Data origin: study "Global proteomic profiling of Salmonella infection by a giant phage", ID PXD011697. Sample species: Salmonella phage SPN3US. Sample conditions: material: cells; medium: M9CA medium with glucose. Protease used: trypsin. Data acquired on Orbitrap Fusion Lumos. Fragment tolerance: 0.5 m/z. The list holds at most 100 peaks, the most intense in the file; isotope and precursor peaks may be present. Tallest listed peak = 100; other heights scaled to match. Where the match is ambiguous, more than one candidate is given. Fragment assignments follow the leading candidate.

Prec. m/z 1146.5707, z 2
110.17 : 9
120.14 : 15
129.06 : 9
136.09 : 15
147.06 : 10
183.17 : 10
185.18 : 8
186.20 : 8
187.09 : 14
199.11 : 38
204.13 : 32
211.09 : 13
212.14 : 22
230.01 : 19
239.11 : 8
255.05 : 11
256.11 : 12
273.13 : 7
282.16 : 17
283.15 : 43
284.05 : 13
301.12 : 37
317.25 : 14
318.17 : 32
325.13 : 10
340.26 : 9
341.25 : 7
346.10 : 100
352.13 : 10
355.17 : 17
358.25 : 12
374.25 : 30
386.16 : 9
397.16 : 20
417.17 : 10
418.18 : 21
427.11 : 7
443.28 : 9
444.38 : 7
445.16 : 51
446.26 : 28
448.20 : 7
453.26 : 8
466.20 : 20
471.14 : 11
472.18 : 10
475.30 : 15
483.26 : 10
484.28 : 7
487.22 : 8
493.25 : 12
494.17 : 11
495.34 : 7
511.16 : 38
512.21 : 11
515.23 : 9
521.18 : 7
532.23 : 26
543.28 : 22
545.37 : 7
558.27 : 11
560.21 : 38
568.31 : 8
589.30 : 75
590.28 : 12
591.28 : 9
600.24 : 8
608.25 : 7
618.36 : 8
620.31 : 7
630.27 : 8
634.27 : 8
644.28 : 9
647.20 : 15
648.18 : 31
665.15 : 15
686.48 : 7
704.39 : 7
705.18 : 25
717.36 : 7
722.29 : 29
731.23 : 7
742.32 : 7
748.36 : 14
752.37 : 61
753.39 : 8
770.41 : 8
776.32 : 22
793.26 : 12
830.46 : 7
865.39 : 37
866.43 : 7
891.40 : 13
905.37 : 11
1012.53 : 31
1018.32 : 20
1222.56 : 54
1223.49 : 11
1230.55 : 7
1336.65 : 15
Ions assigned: 147.06: y1 +K, 204.13: y2 +G, 317.25: y3 +L, 374.25: y4 +G, 475.30: y5 +T, 532.23: y6 +G, 589.30: y7 +G, 752.37: y8 +Y, 865.39: y9 +L, 1012.53: y10 +F, 1222.56: y12 +PL, 1336.65: y13 +N, 891.40: y18^2, 211.09: b2 +(-17.03)-QV, 282.16: b3 +A, 397.16: b4 +D, 511.16: b5 +N, 608.25: b6 +P, 665.15: b7 +G, 722.29: b8 +G, 793.26: b9 +A, 129.06: y1-H2O, 187.09: y2-NH3, 515.23: y6-NH3, 493.25: b5-H2O, 647.20: b7-H2O, 648.18: b7-NH3, 704.39: b8-H2O, 705.18: b8-NH3, 776.32: b9-NH3, 183.17: a2, 483.26: a5, 120.14: immonium F, 136.09: immonium Y, 512.21: b5 iso1, 753.39: y8 iso1, 866.43: y9 iso1, 1223.49: y12 iso1
Peptide candidates:
* (-17.03)-QVADNPGGAYNPLFLYGGTGLGK (prob. 99%)
Calculated mass: 2291.1222 Da
Mass error: +2.0 ppm
Matched intensity: 46%
Bond coverage: 20 of 22
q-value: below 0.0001